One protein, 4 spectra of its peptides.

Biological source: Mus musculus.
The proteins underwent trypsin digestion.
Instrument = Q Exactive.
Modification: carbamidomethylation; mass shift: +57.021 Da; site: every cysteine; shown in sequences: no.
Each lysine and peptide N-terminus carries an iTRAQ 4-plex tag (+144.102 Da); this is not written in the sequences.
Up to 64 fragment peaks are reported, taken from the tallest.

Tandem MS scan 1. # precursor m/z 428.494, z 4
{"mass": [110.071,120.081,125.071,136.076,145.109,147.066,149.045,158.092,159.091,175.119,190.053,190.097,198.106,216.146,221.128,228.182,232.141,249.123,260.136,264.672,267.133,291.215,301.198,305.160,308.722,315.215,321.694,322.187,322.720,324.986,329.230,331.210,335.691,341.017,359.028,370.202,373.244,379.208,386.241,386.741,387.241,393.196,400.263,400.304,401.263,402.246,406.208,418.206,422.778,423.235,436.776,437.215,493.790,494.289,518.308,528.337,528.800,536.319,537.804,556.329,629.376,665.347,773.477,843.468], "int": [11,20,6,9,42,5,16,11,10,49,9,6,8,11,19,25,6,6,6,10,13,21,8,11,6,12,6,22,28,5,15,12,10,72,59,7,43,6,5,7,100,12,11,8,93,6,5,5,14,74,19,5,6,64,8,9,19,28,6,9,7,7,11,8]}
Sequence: IKNEVDSTLTFR
Probability correct: 0.99
Assignments:
120.081  imm(F)
145.109  tag ion
158.092  y1-NH3
175.119  y1
305.160  y2-NH3
322.187  y2
322.720  b3++
387.241  b4++
406.208  y3-NH3
423.235  y3
436.776  b5++
494.289  b6++
518.308  y4-H2O
528.800  b7-H2O++
536.319  y4
537.804  b7++
773.477  b4

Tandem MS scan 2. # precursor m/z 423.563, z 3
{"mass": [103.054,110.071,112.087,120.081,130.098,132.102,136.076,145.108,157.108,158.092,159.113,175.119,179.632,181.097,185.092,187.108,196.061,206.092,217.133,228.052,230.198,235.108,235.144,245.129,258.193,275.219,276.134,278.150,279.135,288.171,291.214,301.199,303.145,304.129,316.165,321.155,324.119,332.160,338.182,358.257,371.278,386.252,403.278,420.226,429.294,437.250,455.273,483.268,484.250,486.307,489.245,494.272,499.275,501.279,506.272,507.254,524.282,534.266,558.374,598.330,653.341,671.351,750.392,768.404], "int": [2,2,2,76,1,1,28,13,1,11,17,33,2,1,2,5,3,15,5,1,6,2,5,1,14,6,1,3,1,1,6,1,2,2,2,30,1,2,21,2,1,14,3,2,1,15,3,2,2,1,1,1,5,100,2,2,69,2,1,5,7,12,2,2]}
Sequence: LQDPFSVYR
Probability correct: 0.99
Assignments:
112.087  imm(R-NH3)
120.081  imm(F)
136.076  imm(Y)
145.108  tag ion
157.108  y1-H2O
158.092  y1-NH3
159.113  int SV-CO
175.119  y1
187.108  int SV
217.133  int PF-CO
230.198  a1
235.108  int FS
245.129  int PF
258.193  b1
321.155  y2-NH3
332.160  int PFS
338.182  y2
358.257  a2
386.252  b2
420.226  y3-NH3
437.250  y3
483.268  b3-H2O
484.250  b3-NH3
501.279  b3
506.272  y4-H2O
507.254  y4-NH3
524.282  y4
598.330  b4
653.341  y5-H2O
671.351  y5
750.392  y6-H2O
768.404  y6

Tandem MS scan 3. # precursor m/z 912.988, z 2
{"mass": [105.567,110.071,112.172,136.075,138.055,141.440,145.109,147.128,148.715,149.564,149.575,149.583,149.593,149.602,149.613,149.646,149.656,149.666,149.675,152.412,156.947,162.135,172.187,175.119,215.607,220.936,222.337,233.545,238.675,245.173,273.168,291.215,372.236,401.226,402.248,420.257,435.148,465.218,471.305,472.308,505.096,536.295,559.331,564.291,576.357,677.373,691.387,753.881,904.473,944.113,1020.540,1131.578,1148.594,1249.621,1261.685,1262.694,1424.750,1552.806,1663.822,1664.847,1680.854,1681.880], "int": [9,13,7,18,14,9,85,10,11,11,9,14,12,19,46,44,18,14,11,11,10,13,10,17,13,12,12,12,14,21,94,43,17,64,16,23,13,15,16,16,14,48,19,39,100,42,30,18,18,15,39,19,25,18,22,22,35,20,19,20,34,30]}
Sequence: QQYLQSIEDREK
Probability correct: 0.99
Assignments:
136.075  imm(Y)
145.109  tag ion
245.173  a1
273.168  b1
291.215  y1
401.226  b2
402.248  y2-H2O
420.257  y2
536.295  a3
559.331  y3-NH3
564.291  b3
576.357  y3
677.373  b4
691.387  y4
904.473  prec-NH3++
1020.540  y7
1131.578  y8-NH3
1148.594  y8
1249.621  b9
1261.685  y9
1262.694  y9 iso1
1424.750  y10
1552.806  y11

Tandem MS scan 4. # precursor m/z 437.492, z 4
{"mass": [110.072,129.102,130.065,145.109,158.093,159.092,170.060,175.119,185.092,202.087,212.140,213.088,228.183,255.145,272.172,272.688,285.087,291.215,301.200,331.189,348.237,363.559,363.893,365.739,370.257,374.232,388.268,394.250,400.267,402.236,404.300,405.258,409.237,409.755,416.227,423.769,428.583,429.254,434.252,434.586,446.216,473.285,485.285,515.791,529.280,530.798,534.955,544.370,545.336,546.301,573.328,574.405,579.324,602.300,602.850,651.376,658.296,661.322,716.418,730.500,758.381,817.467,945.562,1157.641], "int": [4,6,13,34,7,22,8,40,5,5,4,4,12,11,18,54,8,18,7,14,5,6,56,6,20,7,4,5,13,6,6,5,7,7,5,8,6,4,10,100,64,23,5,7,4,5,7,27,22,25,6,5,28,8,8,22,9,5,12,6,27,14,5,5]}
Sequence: WDPDKTGDKPR
Probability correct: 0.99
Assignments:
145.109  tag ion
158.093  y1-NH3
159.092  imm(W)
175.119  y1
185.092  int DP-CO
213.088  int DP
255.145  y2-NH3
272.172  y2
272.688  y3++
331.189  b1
363.893  y7+++
370.257  int KP
402.236  y8+++
409.237  y6++
434.586  y9+++
446.216  b2
485.285  int PDK
544.370  y3
545.336  y7++
546.301  int DKTG
602.300  b8++
602.850  y8++
651.376  y9++
658.296  b4
716.418  y5
758.381  int PDKTGD
817.467  y6

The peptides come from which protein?
Succinate dehydrogenase [ubiquinone] iron-sulfur subunit, mitochondrial (Sdhb, Q9CQA3).

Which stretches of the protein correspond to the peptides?
WDPDKTGDKPR (49-59), IKNEVDSTLTFR (81-92), QQYLQSIEDREK (170-181), LQDPFSVYR (236-244).

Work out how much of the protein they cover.
The peptides cover 44 of the 282 residues, i.e. 16%.